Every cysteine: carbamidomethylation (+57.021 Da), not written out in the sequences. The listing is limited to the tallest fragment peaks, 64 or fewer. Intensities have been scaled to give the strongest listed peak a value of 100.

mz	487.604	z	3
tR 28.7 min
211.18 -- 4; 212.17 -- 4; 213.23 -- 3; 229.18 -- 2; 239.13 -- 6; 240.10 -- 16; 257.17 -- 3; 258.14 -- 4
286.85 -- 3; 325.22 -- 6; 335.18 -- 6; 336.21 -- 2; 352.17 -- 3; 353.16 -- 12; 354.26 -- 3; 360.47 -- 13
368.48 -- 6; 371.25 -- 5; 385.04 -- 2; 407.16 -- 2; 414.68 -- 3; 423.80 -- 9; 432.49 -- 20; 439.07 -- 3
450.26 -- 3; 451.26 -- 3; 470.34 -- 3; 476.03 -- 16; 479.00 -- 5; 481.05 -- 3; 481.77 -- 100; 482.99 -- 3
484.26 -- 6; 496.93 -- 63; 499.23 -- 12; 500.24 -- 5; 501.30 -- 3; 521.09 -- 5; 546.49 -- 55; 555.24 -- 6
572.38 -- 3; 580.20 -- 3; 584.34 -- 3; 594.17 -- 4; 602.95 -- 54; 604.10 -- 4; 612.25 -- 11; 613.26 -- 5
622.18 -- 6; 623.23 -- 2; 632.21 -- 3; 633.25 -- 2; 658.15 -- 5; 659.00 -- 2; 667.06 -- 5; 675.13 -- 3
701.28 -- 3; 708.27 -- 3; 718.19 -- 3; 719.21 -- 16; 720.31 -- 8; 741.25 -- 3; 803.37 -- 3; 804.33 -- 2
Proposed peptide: QQLVEQYAGIRR
Conf.: secure
Competing matches: none in contention
From protein: Small ribosomal subunit protein uS14A (rpsN2, O31587)
Location: 14-25
Species: Bacillus subtilis
Observed mass: 1459.790 Da
Residues whose order the peaks leave open: Q6-Y7, A8-R12
Ion assignments: 572.38 is y5 | 432.49 is y7++ | 496.93 is y8++ | 546.49 is y9++ | 602.95 is y10++ | 257.17 is b2 | 240.10 is b2-NH3 | 353.16 is b3-NH3 | 481.77 is parent-H2O+++ | 354.26 is b3-NH3 isotope

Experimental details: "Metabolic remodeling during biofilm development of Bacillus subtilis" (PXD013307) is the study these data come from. The sample was prepared from Bacillus subtilis subsp. subtilis NCIB 3610 = ATCC 6051 = DSM 10. Sample conditions: strain: NCIB 3610; material: pellicle biofilm cells; time: 32 h. Cleavage enzyme: trypsin. Which fragmentation method? HCD. Fragment masses are of low resolution, good to about 0.5 m/z.